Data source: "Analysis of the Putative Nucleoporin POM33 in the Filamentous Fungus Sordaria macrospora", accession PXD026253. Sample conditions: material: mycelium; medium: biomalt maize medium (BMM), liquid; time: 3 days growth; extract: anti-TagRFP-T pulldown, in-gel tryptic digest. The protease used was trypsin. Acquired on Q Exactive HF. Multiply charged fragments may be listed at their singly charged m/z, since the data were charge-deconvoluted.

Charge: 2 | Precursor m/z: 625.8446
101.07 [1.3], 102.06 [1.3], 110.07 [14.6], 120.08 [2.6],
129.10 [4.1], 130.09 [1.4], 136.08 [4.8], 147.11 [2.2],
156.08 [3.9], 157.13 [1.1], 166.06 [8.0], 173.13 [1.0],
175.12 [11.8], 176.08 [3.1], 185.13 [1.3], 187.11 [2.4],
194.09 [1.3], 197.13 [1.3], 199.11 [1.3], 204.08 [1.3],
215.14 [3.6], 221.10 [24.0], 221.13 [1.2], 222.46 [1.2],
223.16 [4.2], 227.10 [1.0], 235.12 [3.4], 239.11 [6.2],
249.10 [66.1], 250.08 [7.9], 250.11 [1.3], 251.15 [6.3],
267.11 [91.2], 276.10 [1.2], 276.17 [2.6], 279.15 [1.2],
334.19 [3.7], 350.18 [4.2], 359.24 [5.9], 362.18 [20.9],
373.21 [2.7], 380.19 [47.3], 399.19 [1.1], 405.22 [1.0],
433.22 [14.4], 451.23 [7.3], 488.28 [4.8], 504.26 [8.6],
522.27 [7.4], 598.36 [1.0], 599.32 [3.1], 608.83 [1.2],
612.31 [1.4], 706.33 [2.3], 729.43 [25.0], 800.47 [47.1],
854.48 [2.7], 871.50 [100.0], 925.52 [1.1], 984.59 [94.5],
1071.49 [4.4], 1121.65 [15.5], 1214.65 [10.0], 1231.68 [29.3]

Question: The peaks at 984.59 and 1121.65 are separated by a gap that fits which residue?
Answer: gap=137.06; residue=histidine (H); residue mass=137.06

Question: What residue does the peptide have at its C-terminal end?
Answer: Arginine, symbol R.

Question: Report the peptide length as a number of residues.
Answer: The peptide is 11 residues long.

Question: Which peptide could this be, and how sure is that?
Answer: EHLAAIQELAR, 0.99

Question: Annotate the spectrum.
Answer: [(101.07, "immonium Q"), (102.06, "a1"), (110.07, "immonium H"), (157.13, "internal LA-CO"), (175.12, "y1"), (185.13, "internal LA"), (223.16, "internal HL-CO"), (239.11, "a2"), (249.10, "b2-H2O"), (251.15, "internal HL"), (267.11, "b2"), (359.24, "y3"), (362.18, "b3-H2O"), (380.19, "b3"), (433.22, "b4-H2O"), (451.23, "b4"), (488.28, "y4"), (504.26, "b5-H2O"), (522.27, "b5"), (599.32, "y5-NH3"), (729.43, "y6"), (800.47, "y7"), (854.48, "y8-NH3"), (871.50, "y8"), (984.59, "y9"), (1121.65, "y10")]

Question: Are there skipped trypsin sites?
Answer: None were missed.

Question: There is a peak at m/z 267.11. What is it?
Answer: The identity of the m/z 267.11 peak is b2: the first 2 residues (EH), charge 1+.